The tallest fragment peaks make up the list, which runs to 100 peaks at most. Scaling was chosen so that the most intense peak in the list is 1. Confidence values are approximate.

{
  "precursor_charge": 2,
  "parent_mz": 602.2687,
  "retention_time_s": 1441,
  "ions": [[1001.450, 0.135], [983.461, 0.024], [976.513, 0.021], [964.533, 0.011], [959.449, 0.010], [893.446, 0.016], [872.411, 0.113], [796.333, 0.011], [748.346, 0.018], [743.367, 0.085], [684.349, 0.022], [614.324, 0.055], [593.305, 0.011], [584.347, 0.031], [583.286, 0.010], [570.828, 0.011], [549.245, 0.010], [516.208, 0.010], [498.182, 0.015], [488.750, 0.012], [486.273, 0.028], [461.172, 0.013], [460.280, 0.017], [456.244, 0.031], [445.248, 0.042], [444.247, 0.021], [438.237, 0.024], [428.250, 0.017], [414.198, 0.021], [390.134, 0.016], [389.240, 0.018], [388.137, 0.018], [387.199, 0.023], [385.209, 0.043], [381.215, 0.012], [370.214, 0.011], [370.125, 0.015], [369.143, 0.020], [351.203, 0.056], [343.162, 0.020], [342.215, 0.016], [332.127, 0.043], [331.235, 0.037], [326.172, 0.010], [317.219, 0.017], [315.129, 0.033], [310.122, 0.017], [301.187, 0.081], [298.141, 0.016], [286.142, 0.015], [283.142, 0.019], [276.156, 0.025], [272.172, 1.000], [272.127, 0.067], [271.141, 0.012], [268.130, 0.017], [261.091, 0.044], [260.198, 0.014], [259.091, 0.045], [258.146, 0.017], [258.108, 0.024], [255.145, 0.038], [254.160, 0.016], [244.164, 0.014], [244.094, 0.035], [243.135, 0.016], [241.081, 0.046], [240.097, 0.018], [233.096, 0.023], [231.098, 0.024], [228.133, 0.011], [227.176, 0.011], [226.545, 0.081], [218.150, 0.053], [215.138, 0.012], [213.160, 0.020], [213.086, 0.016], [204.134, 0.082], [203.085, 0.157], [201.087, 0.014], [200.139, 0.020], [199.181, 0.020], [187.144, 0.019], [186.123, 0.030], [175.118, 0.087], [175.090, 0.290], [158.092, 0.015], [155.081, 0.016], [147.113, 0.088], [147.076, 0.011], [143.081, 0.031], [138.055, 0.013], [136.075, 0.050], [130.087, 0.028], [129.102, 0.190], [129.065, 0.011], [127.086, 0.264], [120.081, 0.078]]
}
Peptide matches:
1) AMEEEQVDPR | near certain
Elemental formula: C48H78N14O20S | Precursor mass error: -0.8 ppm | Intensity explained: 53% | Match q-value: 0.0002 | Taxon: Fervidobacterium pennivorans
Fragment matches: 158.092 [y1-17], 175.090 [a2], 175.118 [y1], 200.139 [QV-28 internal], 203.085 [b2], 213.086 [DP internal], 228.133 [QV internal], 231.098 [EE-28 internal], 233.096 [ME-28 internal], 240.097 [EQ-18 internal], 241.081 [EE-18 internal], 254.160 [y2-18], 255.145 [y2-17], 258.108 [EQ internal], 259.091 [EE internal], 261.091 [ME internal], 272.172 [y2], 332.127 [b3], 343.162 [QVD internal], 370.125 [EEE-18 internal], 387.199 [y3], 388.137 [EEE internal], 390.134 [MEE internal], 461.172 [b4], 486.273 [y4], 614.324 [y5], 743.367 [y6], 872.411 [y7], 1001.450 [y8]

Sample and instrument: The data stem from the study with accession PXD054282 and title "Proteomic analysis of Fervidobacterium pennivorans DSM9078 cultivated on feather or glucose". Organism(s): Fervidobacterium pennivorans DSM 9078. enzyme=trypsin. Instrument = Orbitrap Exploris 480.